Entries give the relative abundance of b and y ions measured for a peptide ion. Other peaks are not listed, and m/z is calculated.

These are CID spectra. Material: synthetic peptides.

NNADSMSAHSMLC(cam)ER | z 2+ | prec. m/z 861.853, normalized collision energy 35
300.130 6 [b3]
304.162 6 [y2]
415.157 11 [b4]
464.192 22 [y3]
466.707 11 [y7²⁺]
502.189 11 [b5]
577.276 28 [y4]
611.262 11 [y10²⁺]
630.261 11 [b12²⁺]
633.230 11 [b6]
654.778 50 [y11²⁺]
708.317 28 [y5]
710.276 11 [b13²⁺]
712.292 22 [y12²⁺]
720.262 6 [b7]
747.810 39 [y13²⁺]
795.349 100 [y6]
804.832 39 [y14²⁺]
928.358 44 [b9]
932.408 89 [y7]
1003.445 56 [y8]
1015.390 17 [b10]
1090.477 78 [y9]
1146.430 11 [b11]
1221.517 22 [y10]
1259.514 22 [b12]
1308.549 39 [y11]
1423.576 17 [y12]
1548.588 6 [b14]

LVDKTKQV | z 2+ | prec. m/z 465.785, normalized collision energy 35
213.160 29 [b2]
228.644 12 [b4²⁺]
246.145 8 [y2]
302.195 2 [y5²⁺]
328.187 10 [b3]
359.708 29 [y6²⁺]
374.240 7 [y3]
407.245 28 [b7²⁺]
409.243 24 [y7²⁺]
456.282 96 [b4]
475.287 13 [y4]
557.329 10 [b5]
603.382 18 [y5]
685.424 32 [b6]
718.409 100 [y6]
813.483 2 [b7]
817.478 7 [y7]

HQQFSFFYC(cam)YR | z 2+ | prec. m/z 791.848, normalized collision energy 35
266.125 16 [b2]
338.182 3 [y2]
394.183 5 [b3]
404.676 2 [y5²⁺]
498.213 13 [y3]
541.252 7 [b4]
595.260 1 [y8²⁺]
628.284 4 [b5]
661.276 21 [y4]
723.319 13 [y10²⁺]
775.352 38 [b6]
808.345 35 [y5]
922.421 9 [b7]
955.413 26 [y6]
1042.445 45 [y7]
1085.484 5 [b8]
1189.514 52 [y8]
1245.515 4 [b9]
1317.572 100 [y9]
1408.578 3 [b10]
1445.631 19 [y10]

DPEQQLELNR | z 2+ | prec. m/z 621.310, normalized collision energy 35
213.087 9 [b2]
289.162 32 [y2]
342.130 32 [b3]
386.719 3 [y6²⁺]
402.246 74 [y3]
450.749 3 [y7²⁺]
470.188 36 [b4]
515.270 12 [y8²⁺]
531.289 100 [y4]
563.796 52 [y9²⁺]
598.247 49 [b5]
644.373 85 [y5]
711.331 57 [b6]
772.431 94 [y6]
840.373 47 [b7]
900.490 57 [y7]
953.457 29 [b8]
1029.532 15 [y8]
1067.500 11 [b9]

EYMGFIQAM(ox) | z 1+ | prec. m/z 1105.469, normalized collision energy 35
365.149 16 [y3]
424.154 1 [b3]
478.233 18 [y4]
625.301 3 [y5]
628.244 12 [b5]
682.323 14 [y6]
741.328 25 [b6]
813.363 28 [y7]
869.386 34 [b7]
940.423 100 [b8]
976.427 2 [y8]

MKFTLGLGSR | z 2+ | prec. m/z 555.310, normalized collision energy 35
175.119 1 [y1]
260.143 15 [b2]
262.151 1 [y2]
319.172 8 [y3]
407.211 17 [b3]
424.739 2 [b8²⁺]
425.743 1 [y8²⁺]
432.257 5 [y4]
468.255 1 [b9²⁺]
489.278 55 [y5]
508.259 5 [b4]
602.362 14 [y6]
621.343 16 [b5]
678.364 3 [b6]
703.410 37 [y7]
791.448 7 [b7]
848.470 2 [b8]
850.478 100 [y8]
935.502 1 [b9]
978.573 5 [y9]

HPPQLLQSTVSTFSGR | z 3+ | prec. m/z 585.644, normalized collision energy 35
232.140 4 [y2]
284.148 1 [y5²⁺]
319.172 7 [y3]
327.664 2 [y6²⁺]
343.703 3 [b6²⁺]
377.198 3 [y7²⁺]
407.732 3 [b7²⁺]
451.248 3 [b8²⁺]
460.230 1 [b4]
466.241 17 [y4]
471.238 2 [y9²⁺]
501.772 9 [b9²⁺]
535.267 1 [y10²⁺]
551.306 18 [b10²⁺]
567.289 21 [y5]
573.314 100 [b5]
594.822 4 [b11²⁺]
645.346 13 [b12²⁺]
654.321 36 [y6]
686.398 1 [b6]
712.381 2 [y13²⁺]
718.880 9 [b13²⁺]
753.389 9 [y7]
762.396 13 [b14²⁺]
790.907 6 [b15²⁺]
814.457 3 [b7]
854.437 1 [y8]
941.469 2 [y9]
1002.537 2 [b9]

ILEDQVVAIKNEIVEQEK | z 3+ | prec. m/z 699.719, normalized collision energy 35
227.175 3 [b2]
533.257 3 [y4]
558.798 8 [y9²⁺]
599.304 3 [b5]
612.353 1 [b11²⁺]
615.340 2 [y10²⁺]
632.325 6 [y5]
650.859 4 [y11²⁺]
676.875 5 [b12²⁺]
733.417 1 [b13²⁺]
745.409 4 [y6]
749.927 3 [y13²⁺]
782.951 1 [b14²⁺]
797.440 2 [b7]
813.957 5 [y14²⁺]
847.472 2 [b15²⁺]
868.477 1 [b8]
871.470 12 [y15²⁺]
935.991 100 [y16²⁺]
976.023 1 [b17²⁺]
981.562 4 [b9]
988.495 2 [y8]
992.534 13 [y17²⁺]

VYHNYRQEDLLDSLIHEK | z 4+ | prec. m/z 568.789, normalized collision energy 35
200.603 4 [b3²⁺]
207.111 2 [y3²⁺]
242.810 5 [y6³⁺]
263.139 10 [b2]
276.155 5 [y2]
320.195 1 [y5²⁺]
321.159 1 [b7³⁺]
339.156 3 [b5²⁺]
356.541 2 [y9³⁺]
363.711 27 [y6²⁺]
394.884 6 [y10³⁺]
400.198 6 [b3]
402.516 4 [b9³⁺]
413.214 18 [y3]
417.206 3 [b6²⁺]
421.224 10 [y7²⁺]
437.898 4 [y11³⁺]
440.211 3 [b10³⁺]
477.766 5 [y8²⁺]
480.584 3 [y12³⁺]
481.236 3 [b7²⁺]
514.241 5 [b4]
516.248 6 [b12³⁺]
526.298 49 [y4]
532.618 8 [y13³⁺]
534.308 9 [y9²⁺]
545.757 12 [b8²⁺]
582.953 4 [b14³⁺]
586.972 5 [y14³⁺]
603.270 33 [b9²⁺]
620.648 3 [b15³⁺]
624.987 12 [y15³⁺]
639.382 10 [y5]
656.343 3 [y11²⁺]
659.812 77 [b10²⁺]
666.334 22 [b16³⁺]
670.673 100 [y16³⁺]
677.304 4 [b5]
709.348 10 [b17³⁺]
716.354 22 [b11²⁺]
720.372 5 [y12²⁺]
725.027 26 [y17³⁺]
726.414 25 [y6]
773.868 58 [b12²⁺]
817.384 32 [b13²⁺]
833.405 2 [b6]
841.441 23 [y7]
873.926 5 [b14²⁺]
930.468 3 [b15²⁺]
936.976 1 [y15²⁺]
954.525 2 [y8]

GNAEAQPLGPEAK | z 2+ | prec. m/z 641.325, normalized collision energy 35
218.150 2 [y2]
243.109 3 [b3]
372.151 7 [b4]
443.188 10 [b5]
444.245 12 [y4]
501.267 26 [y5]
520.275 2 [y10²⁺]
555.793 11 [y11²⁺]
571.247 31 [b6]
614.351 3 [y6]
711.404 100 [y7]
781.384 12 [b8]
838.405 7 [b9]
839.462 29 [y8]
910.499 27 [y9]
1039.542 10 [y10]
1064.501 3 [b11]
1110.579 2 [y11]
1135.538 4 [b12]

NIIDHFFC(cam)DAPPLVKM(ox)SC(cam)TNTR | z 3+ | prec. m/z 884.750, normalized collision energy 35
341.218 2 [b3]
456.245 1 [b4]
491.257 1 [y4]
507.229 4 [y8²⁺]
556.763 4 [y9²⁺]
581.753 1 [b9²⁺]
593.304 7 [b5]
617.271 5 [b10²⁺]
651.288 4 [y5]
661.831 5 [y11²⁺]
665.798 4 [b11²⁺]
710.358 46 [y12²⁺]
714.324 14 [b12²⁺]
738.320 13 [y6]
740.373 8 [b6]
745.876 100 [y13²⁺]
770.866 7 [b13²⁺]
803.390 12 [y14²⁺]
820.401 12 [b14²⁺]
887.441 1 [b7]
956.939 20 [y16²⁺]
957.966 6 [b16²⁺]
1001.482 4 [b17²⁺]
1013.450 14 [y8]
1030.474 20 [y17²⁺]
1047.472 4 [b8]
1081.497 1 [b18²⁺]
1099.003 20 [y18²⁺]
1112.519 7 [y9]
1132.021 6 [b19²⁺]
1156.516 23 [y19²⁺]
1162.499 46 [b9]
1189.042 2 [b20²⁺]
1213.058 18 [y20²⁺]
1225.603 4 [y10]
1233.536 26 [b10]
1239.566 4 [b21²⁺]
1322.656 7 [y11]
1330.589 1 [b11]
1419.708 2 [y12]
1490.745 2 [y13]
1540.725 1 [b13]
1605.772 1 [y14]
1639.794 4 [b14]

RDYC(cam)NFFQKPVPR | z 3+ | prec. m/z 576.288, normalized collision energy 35
175.119 2 [y1]
234.650 2 [y4²⁺]
272.172 8 [y2]
298.118 3 [b4²⁺]
355.140 2 [b5²⁺]
371.240 2 [y3]
428.674 9 [b6²⁺]
435.199 4 [b3]
436.261 4 [y7²⁺]
468.293 100 [y4]
502.208 3 [b7²⁺]
509.795 3 [y8²⁺]
566.237 3 [b8²⁺]
566.817 46 [y9²⁺]
595.229 4 [b4]
596.388 22 [y5]
678.811 2 [b10²⁺]
709.272 17 [b5]
724.446 21 [y6]
728.346 6 [b11²⁺]
776.872 1 [b12²⁺]
785.877 4 [y12²⁺]
856.341 28 [b6]
871.515 7 [y7]
1003.409 15 [b7]
1131.468 18 [b8]
1132.626 10 [y9]
1259.563 1 [b9]